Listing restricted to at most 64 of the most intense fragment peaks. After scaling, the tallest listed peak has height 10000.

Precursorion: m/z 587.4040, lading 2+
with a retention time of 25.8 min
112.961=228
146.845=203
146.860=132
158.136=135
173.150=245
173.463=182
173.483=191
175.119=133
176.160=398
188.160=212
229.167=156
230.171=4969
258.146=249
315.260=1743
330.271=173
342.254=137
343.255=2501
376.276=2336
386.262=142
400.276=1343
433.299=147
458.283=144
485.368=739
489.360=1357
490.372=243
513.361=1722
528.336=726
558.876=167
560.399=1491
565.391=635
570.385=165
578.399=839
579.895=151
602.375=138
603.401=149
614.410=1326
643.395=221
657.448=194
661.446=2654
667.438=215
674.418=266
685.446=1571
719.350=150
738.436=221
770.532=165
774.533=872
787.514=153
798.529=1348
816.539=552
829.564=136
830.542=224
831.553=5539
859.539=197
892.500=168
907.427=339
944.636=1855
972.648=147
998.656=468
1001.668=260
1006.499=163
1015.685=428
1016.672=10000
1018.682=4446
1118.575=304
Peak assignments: 831.553: y6 | 230.171: whole tag | 661.446: y4 | 343.255: b1 | 376.276: y1 | 315.260: a1 | 513.361: b3 | 685.446: b5 | 560.399: y3 | 489.360: y2 | 798.529: b6 | 400.276: b2 | 614.410: b4 | 774.533: y5 | 578.399: p-H2O++ | 485.368: a3 | 667.438: b5-H2O | 657.448: a5 | 770.532: a6
Rank 1: [+229.1629]-IGLTALK[+229.1629], probability 99%
Modifications: a TMT 6/10/11-plex tag on the N-terminus and a TMT 6/10/11-plex tag on K7; Calculated monoisotopic mass: 1172.7898 Da; Intensity explained: 56%; Cleavages seen: 6 of 6; Protein's organism: Chlamydomonas reinhardtii

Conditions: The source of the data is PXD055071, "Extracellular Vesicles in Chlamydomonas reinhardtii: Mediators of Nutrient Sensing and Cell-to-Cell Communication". Species: Chlamydomonas reinhardtii. Sample conditions: material: extracellular vesicles from culture medium. Protease: trypsin. Instrument used: Orbitrap Fusion. Fragmentation used: HCD.